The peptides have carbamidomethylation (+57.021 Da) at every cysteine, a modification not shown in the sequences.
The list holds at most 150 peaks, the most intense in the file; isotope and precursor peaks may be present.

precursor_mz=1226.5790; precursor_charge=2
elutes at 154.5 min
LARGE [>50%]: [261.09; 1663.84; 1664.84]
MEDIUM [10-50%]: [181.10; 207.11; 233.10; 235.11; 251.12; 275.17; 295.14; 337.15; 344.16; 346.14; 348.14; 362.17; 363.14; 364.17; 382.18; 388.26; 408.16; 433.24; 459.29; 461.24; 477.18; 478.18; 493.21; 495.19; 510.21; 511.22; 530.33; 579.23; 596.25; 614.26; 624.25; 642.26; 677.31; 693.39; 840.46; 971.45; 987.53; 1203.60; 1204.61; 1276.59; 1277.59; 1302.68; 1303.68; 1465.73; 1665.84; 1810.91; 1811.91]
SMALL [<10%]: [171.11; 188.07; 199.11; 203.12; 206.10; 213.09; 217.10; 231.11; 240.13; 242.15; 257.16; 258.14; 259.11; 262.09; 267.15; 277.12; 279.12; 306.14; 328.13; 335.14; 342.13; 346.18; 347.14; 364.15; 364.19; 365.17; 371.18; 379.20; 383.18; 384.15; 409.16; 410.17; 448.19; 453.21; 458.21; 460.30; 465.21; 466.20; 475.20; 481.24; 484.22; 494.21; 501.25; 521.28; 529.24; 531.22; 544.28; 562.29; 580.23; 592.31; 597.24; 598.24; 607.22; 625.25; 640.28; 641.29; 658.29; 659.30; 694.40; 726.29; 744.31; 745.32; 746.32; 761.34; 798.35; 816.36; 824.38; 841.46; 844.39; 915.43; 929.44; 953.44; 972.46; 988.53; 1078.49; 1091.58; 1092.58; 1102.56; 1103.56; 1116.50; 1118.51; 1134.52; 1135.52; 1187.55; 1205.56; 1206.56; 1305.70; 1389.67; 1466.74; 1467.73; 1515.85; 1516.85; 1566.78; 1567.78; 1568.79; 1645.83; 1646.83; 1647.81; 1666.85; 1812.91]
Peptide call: MEFSFFPTYVTDFFYAALQK [99%]
Modifications: none
Calculated monoisotopic mass: 2451.1497 Da
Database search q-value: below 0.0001
Annotation: 233.10 [a2+], 257.16 [y2-H2O+], 258.14 [y2-NH3+], 261.09 [b2+], 262.09 [b2+ 13C], 275.17 [y2+], 306.14 [int. YAA], 344.16 [int. PTY-H2O], 346.14 [int. EFS-H2O], 346.18 [int. FPT], 347.14 [int. EFS-H2O 13C], 362.17 [int. PTY], 364.15 [int. EFS], 364.17 [int. FSF-H2O], 364.19 [int. TYV], 365.17 [int. FSF-H2O 13C], 382.18 [int. FSF], 383.18 [int. FSF 13C], 388.26 [y3+], 408.16 [b3+], 409.16 [b3+ 13C], 410.17 [int. DFF], 453.21 [int. FYAA], 458.21 [int. FFY], 459.29 [y4+], 460.30 [y4+ 13C], 461.24 [int. PTYV], 477.18 [b4-H2O+], 478.18 [b4-H2O+ 13C], 495.19 [b4+], 511.22 [int. EFSF], 529.24 [int. FSFF], 530.33 [y5+], 562.29 [int. PTYVT], 614.26 [a5+], 624.25 [b5-H2O+], 625.25 [b5-H2O+ 13C], 642.26 [b5+], 677.31 [int. PTYVTD], 693.39 [y6+], 694.40 [y6+ 13C], 840.46 [y7+], 841.46 [y7+ 13C], 987.53 [y8+], 988.53 [y8+ 13C], 1102.56 [y9+], 1103.56 [y9+ 13C], 1203.60 [y10+], 1204.61 [y10+ 13C], 1302.68 [y11+], 1303.68 [y11+ 13C], 1465.73 [y12+], 1466.74 [y12+ 13C], 1467.73 [y12+ 13C2], 1566.78 [y13+], 1567.78 [y13+ 13C], 1568.79 [y13+ 13C2], 1645.83 [y14-H2O+], 1646.83 [y14-H2O+ 13C], 1663.84 [y14+], 1664.84 [y14+ 13C], 1665.84 [y14+ 13C2], 1666.85 [y14+ 13C3], 1810.91 [y15+], 1811.91 [y15+ 13C], 1812.91 [y15+ 13C2]

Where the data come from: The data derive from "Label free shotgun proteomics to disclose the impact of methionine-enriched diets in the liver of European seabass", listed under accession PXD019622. Taxonomy: Dicentrarchus labrax. Recorded for this sample: material: liver; time: 85 days of feeding. Protease used: trypsin. Which instrument? Q Exactive.